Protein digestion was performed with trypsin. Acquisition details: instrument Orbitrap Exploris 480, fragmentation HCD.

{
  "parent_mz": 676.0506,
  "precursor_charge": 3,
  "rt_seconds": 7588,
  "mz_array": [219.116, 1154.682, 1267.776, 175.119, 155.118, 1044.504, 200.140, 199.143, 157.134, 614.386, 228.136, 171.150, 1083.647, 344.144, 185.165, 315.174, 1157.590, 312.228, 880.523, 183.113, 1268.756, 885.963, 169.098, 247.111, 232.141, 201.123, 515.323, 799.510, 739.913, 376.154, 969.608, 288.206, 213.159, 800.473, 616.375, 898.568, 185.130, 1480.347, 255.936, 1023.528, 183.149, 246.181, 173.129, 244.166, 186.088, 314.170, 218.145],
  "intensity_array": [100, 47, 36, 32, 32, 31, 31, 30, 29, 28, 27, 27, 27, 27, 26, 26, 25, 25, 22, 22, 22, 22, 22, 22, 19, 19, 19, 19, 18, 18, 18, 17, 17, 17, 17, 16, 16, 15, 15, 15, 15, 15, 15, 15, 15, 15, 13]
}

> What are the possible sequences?
M[+15.9949]VEGVNILANAVK[+57.0215]VTLGPK
Reliability: 90%
Alternatives: none found

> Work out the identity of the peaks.
183.113	b2-CH4SO
219.116	a2
244.166	y2
247.111	b2
376.154	b3
515.323	y5
614.386	y6
799.510	y7
898.568	y8
969.608	y9
1083.647	y10
1154.682	y11
1267.776	y12

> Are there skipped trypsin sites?
No, none.